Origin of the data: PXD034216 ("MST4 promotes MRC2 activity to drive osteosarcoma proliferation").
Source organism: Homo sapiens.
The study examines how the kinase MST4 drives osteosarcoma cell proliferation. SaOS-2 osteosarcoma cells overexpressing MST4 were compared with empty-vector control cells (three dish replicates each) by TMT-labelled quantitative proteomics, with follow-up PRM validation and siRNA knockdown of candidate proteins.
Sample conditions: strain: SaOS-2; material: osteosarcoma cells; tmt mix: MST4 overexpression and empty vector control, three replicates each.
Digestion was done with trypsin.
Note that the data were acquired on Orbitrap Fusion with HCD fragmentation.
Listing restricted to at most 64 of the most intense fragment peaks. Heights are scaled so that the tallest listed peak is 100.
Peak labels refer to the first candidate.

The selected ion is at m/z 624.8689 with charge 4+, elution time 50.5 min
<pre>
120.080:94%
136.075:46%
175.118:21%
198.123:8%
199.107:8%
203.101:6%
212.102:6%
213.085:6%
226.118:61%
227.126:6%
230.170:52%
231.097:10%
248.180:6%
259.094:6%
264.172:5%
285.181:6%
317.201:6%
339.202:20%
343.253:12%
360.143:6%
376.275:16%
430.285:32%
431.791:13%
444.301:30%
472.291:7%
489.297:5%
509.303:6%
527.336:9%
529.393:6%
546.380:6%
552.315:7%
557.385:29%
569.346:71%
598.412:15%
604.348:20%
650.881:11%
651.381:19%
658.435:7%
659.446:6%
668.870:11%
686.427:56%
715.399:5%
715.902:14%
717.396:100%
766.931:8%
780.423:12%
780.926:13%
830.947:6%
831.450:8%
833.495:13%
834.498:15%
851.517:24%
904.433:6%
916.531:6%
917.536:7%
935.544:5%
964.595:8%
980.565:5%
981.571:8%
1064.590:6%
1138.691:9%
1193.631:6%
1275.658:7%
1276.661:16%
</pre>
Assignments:
230.170 → tag ion
317.201 → b1
339.202 → internal-PQL
376.275 → y1
430.285 → b2
431.791 → y3(2+)
527.336 → b3
604.348 → y6(2+)
668.870 → y7(2+)
717.396 → y8(2+)
766.931 → y9(2+)
834.498 → b6-NH3
851.517 → b6
964.595 → b7
Peptide: (+229.16)-SLPVPQLVPETEDEK(+229.16)K(+229.16)
Confidence: very high, 99%
Mods: a TMT 6/10/11-plex tag on the N-terminus, a TMT 6/10/11-plex tag on K15 and a TMT 6/10/11-plex tag on K16 | Formula: C104[13C]12H193N22[15N]3O34 | Theoretical neutral mass: 2495.4455 Da | Precursor mass error: +0.4 ppm | Cleavages seen: 10 of 15 | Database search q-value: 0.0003 | Species: Homo sapiens | Measured neutral mass: 2495.446 Da